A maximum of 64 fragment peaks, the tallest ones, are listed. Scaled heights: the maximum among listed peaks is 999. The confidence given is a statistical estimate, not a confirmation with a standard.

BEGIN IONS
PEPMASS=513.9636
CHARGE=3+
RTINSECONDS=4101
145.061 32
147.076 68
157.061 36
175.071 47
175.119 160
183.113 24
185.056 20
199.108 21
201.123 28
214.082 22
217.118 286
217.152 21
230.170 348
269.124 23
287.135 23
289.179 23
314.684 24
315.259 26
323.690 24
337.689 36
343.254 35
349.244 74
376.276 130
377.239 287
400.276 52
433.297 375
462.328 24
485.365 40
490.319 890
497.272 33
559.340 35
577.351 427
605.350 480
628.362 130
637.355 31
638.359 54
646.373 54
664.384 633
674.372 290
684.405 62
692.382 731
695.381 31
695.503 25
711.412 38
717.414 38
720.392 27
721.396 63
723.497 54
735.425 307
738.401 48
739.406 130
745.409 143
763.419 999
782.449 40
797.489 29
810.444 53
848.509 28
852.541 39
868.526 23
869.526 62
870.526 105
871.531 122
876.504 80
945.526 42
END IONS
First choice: (+229.16)-FIDSAISSGGK(+229.16)
Posterior probability: 99%
Formula: C63[13C]8H116N14[15N]2O21
Monoisotopic mass: 1538.8710 Da
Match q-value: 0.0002
Labelled peaks: 376.276 -> y1; 433.297 -> y2; 217.152 -> y2++; 577.351 -> y4; 289.179 -> y4++; 664.384 -> y5; 848.509 -> y7; 377.239 -> b1; 490.319 -> b2; 605.350 -> b3; 692.382 -> b4; 763.419 -> b5; 876.504 -> b6; 559.340 -> y4-H2O; 646.373 -> y5-H2O; 323.690 -> y5-H2O++; 674.372 -> b4-H2O; 745.409 -> b5-H2O; 945.526 -> b7-H2O; 349.244 -> a1; 462.328 -> a2; 735.425 -> a5; 145.061 -> internal SG; 147.076 -> internal SS-CO; 157.061 -> internal SS-H2O; 175.071 -> internal SS; 183.113 -> internal IS-H2O; 201.123 -> internal IS; 230.170 -> tag ion

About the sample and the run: The sample was obtained from Drosophila melanogaster. Recorded for this sample: run type: fraction series; strain: w1118; material: thorax (skeletal muscle), male; mixed conditions: age 1 week and 8 weeks; fraction: 1. The protease used was trypsin. Precursors were fragmented using HCD; instrument: Orbitrap Fusion.